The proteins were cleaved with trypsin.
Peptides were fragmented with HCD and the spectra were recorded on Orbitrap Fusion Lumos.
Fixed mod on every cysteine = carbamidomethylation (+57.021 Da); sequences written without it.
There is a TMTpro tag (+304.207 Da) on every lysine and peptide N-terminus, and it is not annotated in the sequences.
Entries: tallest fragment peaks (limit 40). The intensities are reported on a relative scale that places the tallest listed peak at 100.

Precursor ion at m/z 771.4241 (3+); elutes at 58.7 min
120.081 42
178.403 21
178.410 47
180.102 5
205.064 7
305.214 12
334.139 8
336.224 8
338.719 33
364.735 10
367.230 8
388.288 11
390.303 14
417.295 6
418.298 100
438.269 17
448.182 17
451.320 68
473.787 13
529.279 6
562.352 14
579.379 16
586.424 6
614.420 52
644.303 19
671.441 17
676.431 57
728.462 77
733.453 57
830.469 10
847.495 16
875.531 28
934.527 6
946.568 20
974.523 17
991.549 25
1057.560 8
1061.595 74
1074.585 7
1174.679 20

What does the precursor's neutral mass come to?
First m/z − 1.00728, then × 3: 2311.250 Da.

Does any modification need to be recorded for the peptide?
Yes; oxidation on M10.

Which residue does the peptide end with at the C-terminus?
The residue is lysine (K).

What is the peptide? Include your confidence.
LPVGGFADLM[+15.9949]GSNGPQK, 99%

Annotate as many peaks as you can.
{"y1": 451.32, "y2": 579.38, "y3": 676.43, "y3²⁺": 338.72, "y4": 733.45, "y4²⁺": 367.23, "y5": 847.50, "y6": 934.53, "y7": 991.55, "b1": 418.30, "b3": 614.42, "b4": 671.44, "b5": 728.46, "b6": 875.53, "b7": 946.57, "b8": 1061.60, "b9": 1174.68, "y2-NH3": 562.35, "y5-NH3": 830.47, "y7-NH3": 974.52, "y8-CH4SO": 1074.59, "a1": 390.30, "a3": 586.42, "int M[+15.9949]G": 205.06, "int FAD": 334.14, "int PVGGFA": 529.28, "imm(F)": 120.08, "cleaved tag": 305.21}

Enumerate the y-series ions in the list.
y1, y2, y3, y4, y5, y6 and y7.